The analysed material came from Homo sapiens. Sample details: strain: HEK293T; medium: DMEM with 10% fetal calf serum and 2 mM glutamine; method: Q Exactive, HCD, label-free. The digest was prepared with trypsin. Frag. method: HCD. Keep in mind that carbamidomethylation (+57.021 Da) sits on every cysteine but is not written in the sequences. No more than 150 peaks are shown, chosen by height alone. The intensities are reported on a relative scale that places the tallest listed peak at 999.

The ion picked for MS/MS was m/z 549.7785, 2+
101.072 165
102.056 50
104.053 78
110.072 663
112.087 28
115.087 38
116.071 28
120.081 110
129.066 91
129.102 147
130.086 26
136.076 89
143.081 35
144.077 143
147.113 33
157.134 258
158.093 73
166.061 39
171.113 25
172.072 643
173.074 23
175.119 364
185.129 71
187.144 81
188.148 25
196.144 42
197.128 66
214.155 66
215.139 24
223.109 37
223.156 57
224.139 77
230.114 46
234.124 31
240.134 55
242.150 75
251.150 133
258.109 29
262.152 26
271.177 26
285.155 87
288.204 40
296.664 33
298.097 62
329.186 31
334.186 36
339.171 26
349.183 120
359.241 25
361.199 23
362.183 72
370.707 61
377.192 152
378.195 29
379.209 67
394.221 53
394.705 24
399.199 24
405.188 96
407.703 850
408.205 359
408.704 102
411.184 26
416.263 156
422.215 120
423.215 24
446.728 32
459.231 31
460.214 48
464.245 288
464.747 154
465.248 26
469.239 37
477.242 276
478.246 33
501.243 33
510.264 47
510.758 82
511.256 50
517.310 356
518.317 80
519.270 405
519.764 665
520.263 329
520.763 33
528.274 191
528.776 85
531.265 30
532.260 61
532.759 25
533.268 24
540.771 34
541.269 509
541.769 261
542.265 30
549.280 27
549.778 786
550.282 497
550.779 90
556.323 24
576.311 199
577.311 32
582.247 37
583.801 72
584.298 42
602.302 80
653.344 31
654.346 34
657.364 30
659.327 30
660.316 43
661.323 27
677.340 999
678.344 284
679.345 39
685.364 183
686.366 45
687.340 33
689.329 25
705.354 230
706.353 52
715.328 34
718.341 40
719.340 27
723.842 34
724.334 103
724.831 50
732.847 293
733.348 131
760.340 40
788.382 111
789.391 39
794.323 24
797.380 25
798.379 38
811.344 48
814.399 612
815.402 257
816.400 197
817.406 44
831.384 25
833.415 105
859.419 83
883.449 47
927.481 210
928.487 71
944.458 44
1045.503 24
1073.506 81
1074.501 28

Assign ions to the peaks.
175.119 y1 +R; 288.204 y2 +L; 359.241 y3 +A; 416.263 y4 +G; 517.310 y5 +T; 677.340 y6 +C; 339.171 y6++; 814.399 y7 +H; 407.703 y7++; 927.481 y8 +L; 464.245 y8++; 172.072 b1 +[+43.0058]-Q; 285.155 b2 +L; 422.215 b3 +H; 582.247 b4 +C; 158.093 y1-NH3; 271.177 y2-NH3; 659.327 y6-H2O; 660.316 y6-NH3; 797.380 y7-NH3; 405.188 b3-NH3; 794.323 b7-NH3; 144.077 a1; 394.221 a3; 540.771 p-H2O++; 541.269 p-NH3++; 549.778 p++; 129.066 internal GA; 157.134 internal AL-CO; 185.129 internal AL; 223.156 internal LH-CO; 230.114 internal TGA; 242.150 internal GAL; 251.150 internal LH; 298.097 internal HC; 411.184 internal LHC; 101.072 imm Q; 110.072 imm H; 112.087 imm R-NH3; 173.074 b1 iso1; 408.205 y7++ iso1; 408.704 y7++ iso2; 423.215 b3 iso1; 464.747 y8++ iso1; 465.248 y8++ iso2; 518.317 y5 iso1; 541.769 p-NH3++ iso1; 550.282 p++ iso1; 550.779 p++ iso2; 661.323 y6-NH3 iso1; 678.344 y6 iso1; 679.345 y6 iso2; 815.402 y7 iso1; 816.400 y7 iso2; 817.406 y7 iso3; 928.487 y8 iso1

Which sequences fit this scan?
  [+43.0058]-QLHCTGALR | 0.99

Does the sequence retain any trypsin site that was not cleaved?
None.